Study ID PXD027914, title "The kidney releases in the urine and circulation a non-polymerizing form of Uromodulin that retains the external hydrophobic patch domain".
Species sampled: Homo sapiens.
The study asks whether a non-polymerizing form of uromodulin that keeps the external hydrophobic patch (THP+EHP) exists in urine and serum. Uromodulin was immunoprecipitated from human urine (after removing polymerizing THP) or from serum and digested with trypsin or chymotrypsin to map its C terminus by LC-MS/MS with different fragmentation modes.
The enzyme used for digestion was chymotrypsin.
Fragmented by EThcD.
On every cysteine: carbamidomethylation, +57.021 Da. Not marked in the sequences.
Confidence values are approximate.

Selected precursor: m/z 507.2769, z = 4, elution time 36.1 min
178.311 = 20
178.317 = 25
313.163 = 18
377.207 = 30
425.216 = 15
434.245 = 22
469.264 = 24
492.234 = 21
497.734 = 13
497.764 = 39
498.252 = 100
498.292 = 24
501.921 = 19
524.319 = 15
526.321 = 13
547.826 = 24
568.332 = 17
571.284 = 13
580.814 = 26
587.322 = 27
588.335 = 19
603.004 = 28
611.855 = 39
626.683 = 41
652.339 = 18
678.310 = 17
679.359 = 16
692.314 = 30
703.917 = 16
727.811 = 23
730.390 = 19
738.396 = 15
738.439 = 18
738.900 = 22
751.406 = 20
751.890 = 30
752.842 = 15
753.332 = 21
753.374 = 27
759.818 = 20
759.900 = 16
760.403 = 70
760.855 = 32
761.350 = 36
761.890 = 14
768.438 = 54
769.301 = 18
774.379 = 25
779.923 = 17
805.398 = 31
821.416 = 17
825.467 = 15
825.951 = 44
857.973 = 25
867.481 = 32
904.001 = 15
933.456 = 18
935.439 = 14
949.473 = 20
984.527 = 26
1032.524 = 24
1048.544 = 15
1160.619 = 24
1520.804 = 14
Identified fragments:
821.416: y7
949.473: y8
1048.544: y9
738.396: y13^2
377.207: z3
492.234: z4
692.314: z6
805.398: z7
933.456: z8
1032.524: z9
1160.619: z10
580.814: z10^2
730.390: z13^2
779.923: z14^2
857.973: z15^2
313.163: c3
469.264: c4
568.332: c5
738.439: c7
867.481: c8
434.245: c8^2
498.292: c9^2
547.826: c10^2
611.855: c11^2
703.917: c13^2
768.438: c14^2
825.951: c15^2
904.001: c16^2
603.004: c16^3
626.683: c17^3
751.406: b14-NH3^2
738.900: y13^2 isotope
Match: HASRVAVEKVQLAEDRAF
Confidence: 99%
Mods: none
Error: +1.4 ppm
Bonds covered: 14 of 17
From protein: Thyrotropin-releasing hormone-degrading ectoenzyme (TRHDE, Q9UKU6)
Position in protein: 228-245
Organism: Homo sapiens
Neutral mass: 2025.078 Da
Order not fixed by the main ion series: H1-S3, A6-V7